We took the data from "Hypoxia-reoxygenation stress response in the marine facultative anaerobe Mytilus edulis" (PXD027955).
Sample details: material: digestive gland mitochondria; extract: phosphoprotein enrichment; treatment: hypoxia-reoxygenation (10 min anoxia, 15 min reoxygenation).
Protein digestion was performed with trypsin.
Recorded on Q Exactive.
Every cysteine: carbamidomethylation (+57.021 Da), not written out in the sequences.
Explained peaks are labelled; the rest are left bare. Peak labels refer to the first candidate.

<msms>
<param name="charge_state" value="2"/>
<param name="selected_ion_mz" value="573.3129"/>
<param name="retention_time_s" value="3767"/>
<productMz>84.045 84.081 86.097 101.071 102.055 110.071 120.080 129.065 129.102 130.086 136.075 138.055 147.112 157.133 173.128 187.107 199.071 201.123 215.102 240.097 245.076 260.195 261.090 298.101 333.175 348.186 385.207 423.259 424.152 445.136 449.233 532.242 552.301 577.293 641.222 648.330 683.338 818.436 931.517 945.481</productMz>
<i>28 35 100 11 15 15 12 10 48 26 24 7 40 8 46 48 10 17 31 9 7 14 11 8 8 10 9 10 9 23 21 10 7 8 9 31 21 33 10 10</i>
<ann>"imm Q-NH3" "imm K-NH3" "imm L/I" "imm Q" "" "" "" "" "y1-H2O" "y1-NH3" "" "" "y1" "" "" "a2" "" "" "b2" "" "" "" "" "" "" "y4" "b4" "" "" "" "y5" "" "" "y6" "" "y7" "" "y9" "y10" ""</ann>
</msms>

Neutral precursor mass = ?
Take the m/z, subtract 1.00728, multiply what remains by 2, and you get 1144.611 Da.

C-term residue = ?
K, that is, lysine.

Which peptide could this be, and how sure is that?
DVIGIAQTGSGK [confident]

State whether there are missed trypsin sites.
Zero missed sites.

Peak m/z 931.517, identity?
That peak, m/z 931.517, is y10: the last 10 residues (IGIAQTGSGK), charge 1+.

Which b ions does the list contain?
b2 and b4.